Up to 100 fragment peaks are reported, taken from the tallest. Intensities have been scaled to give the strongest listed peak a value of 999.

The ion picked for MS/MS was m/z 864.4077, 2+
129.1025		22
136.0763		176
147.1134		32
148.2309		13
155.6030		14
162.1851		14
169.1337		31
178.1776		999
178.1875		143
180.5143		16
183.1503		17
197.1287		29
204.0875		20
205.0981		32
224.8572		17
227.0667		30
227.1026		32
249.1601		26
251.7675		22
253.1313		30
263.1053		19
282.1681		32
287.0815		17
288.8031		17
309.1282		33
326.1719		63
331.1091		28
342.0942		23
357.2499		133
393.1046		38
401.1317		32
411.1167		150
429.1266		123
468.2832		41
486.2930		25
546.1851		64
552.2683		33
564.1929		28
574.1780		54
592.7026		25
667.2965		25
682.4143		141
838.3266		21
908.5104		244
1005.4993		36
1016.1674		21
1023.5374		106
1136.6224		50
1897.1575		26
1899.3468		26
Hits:
1) [-17.0265]-QDDSYIDPEPVEPLK (prob. 0.99)
Modifications: cyclisation to pyroglutamate on the N-terminus
Calculated mass: 1726.7938 Da
Precursor error: +4.1 ppm
Bonds covered: 10 of 14
From protein: Oxysterol-binding protein-related protein 8 (Osbpl8, B9EJ86)
Neutral mass: 1726.801 Da
Order not fixed by the main ion series: Q1-D2, P8-E9, P10-V11, P13-L14
Matched peaks: 147.1134 y1 | 357.2499 y3 | 486.2930 y4 | 682.4143 y6 | 908.5104 y8 | 1023.5374 y9 | 1136.6224 y10 | 227.0667 b2 | 342.0942 b3 | 429.1266 b4 | 129.1025 y1-H2O | 468.2832 y4-H2O | 411.1167 b4-H2O | 574.1780 b5-H2O | 401.1317 a4 | 326.1719 int(IDP) | 552.2683 int(PEPVE) | 136.0763 imm. Y

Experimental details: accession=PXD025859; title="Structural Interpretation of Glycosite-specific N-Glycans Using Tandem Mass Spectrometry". Conditions of this sample: organism: Mus musculus; material: brain; treatment: fucosidase. Digestion of the proteins employed trypsin. Mass spectrometer: Orbitrap Fusion Lumos. Fragmentation method: HCD.